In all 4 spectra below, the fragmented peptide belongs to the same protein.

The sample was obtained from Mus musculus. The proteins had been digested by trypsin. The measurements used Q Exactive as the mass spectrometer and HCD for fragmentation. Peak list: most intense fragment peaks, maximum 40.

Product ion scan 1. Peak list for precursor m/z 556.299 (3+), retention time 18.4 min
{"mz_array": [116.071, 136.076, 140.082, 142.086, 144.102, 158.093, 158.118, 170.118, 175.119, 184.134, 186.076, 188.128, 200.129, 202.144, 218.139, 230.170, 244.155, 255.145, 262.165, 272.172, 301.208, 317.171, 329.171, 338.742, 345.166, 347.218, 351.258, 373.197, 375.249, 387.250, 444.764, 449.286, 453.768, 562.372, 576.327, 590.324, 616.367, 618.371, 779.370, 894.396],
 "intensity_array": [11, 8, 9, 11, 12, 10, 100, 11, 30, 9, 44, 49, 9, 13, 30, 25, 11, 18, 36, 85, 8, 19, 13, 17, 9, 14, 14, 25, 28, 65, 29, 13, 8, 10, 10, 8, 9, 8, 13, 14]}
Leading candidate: [+229.1629]-AK[+229.1629]N[+0.9840]DAGYSEPR
Certainty: 99%
Fragment assignments:
175.119	y_1 +R
272.172	y_2 +P
779.370	y_7
894.396	y_8 +D
301.208	b_1 +[+229.1629]-A
387.250	b_3++ +K[+229.1629]N[+0.9840]
444.764	b_4++ +D
590.324	b_7++ +AGY
158.093	y_1-NH3
255.145	y_2-NH3
136.076	immonium Y
230.170	cleaved tag

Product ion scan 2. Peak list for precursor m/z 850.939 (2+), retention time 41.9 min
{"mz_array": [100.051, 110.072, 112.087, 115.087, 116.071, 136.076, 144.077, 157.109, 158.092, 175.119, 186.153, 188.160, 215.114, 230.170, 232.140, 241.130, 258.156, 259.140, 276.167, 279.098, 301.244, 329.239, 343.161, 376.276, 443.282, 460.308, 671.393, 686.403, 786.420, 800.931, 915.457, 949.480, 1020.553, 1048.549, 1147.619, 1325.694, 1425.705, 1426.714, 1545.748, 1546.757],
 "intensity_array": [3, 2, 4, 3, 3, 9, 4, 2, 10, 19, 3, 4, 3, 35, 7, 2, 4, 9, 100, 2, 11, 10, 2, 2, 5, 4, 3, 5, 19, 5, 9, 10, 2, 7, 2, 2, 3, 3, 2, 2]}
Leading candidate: [+229.1629]-VNK[+100.0160]DYVVYDTR
Certainty: 90%
Fragment assignments:
175.119	y_1 +R
276.167	y_2 +T
915.457	y_7
329.239	b_1 +[+229.1629]-V
443.282	b_2 +N
671.393	b_3 +K[+100.0160]
786.420	b_4 +D
949.480	b_5 +Y
1048.549	b_6 +V
1147.619	b_7 +V
1425.705	b_9 +YD
157.109	y_1-H2O
158.092	y_1-NH3
258.156	y_2-H2O
259.140	y_2-NH3
301.244	a_1
1020.553	a_6
279.098	internal DY
343.161	internal NK[+100.0160]
112.087	immonium R-NH3
136.076	immonium Y
230.170	cleaved tag
1426.714	b_9 M+1

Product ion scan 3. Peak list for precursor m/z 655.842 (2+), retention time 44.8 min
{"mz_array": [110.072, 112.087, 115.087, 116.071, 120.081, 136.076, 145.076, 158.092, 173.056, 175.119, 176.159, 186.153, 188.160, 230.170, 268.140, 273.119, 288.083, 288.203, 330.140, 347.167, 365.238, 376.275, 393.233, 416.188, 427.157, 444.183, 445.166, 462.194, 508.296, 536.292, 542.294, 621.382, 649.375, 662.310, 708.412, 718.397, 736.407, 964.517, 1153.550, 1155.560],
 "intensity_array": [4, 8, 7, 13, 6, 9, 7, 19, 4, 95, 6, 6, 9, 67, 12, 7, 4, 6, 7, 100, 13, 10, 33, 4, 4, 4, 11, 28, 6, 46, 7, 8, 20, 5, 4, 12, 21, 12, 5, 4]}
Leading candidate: [+229.1629]-YE[+14.0157]ISIDGDR
Certainty: 90%
Fragment assignments:
175.119	y_1 +R
347.167	y_3 +GD
462.194	y_4 +D
662.310	y_6 +SI
393.233	b_1 +[+229.1629]-Y
536.292	b_2 +E[+14.0157]
649.375	b_3 +I
736.407	b_4 +S
964.517	b_6 +ID
158.092	y_1-NH3
273.119	y_2-NH3
330.140	y_3-NH3
444.183	y_4-H2O
445.166	y_4-NH3
718.397	b_4-H2O
365.238	a_1
508.296	a_2
621.382	a_3
708.412	a_4
173.056	internal DG
288.083	internal DGD
112.087	immonium R-NH3
136.076	immonium Y
230.170	cleaved tag

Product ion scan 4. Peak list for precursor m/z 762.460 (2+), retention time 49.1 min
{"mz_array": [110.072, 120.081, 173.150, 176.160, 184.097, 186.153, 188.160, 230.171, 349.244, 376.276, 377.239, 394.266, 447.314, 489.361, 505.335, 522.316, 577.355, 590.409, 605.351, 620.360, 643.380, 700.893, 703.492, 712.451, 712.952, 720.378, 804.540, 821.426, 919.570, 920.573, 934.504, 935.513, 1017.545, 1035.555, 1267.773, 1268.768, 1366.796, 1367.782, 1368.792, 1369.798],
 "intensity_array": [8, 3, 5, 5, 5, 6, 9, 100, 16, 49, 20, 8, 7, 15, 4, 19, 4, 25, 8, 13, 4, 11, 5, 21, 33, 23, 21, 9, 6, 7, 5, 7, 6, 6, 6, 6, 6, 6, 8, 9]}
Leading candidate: [+229.1629]-FK[+100.0160]DTITLK[+229.1629]
Certainty: 90%
Fragment assignments:
376.276	y_1 +K[+229.1629]
489.361	y_2 +L
590.409	y_3 +T
703.492	y_4 +I
804.540	y_5 +T
919.570	y_6 +D
377.239	b_1 +[+229.1629]-F
605.351	b_2 +K[+100.0160]
720.378	b_3 +D
821.426	b_4 +T
934.504	b_5 +I
1035.555	b_6 +T
1017.545	b_6-H2O
349.244	a_1
577.355	a_2
120.081	immonium F
230.171	cleaved tag

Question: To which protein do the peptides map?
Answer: Titin (Ttn, A2ASS6).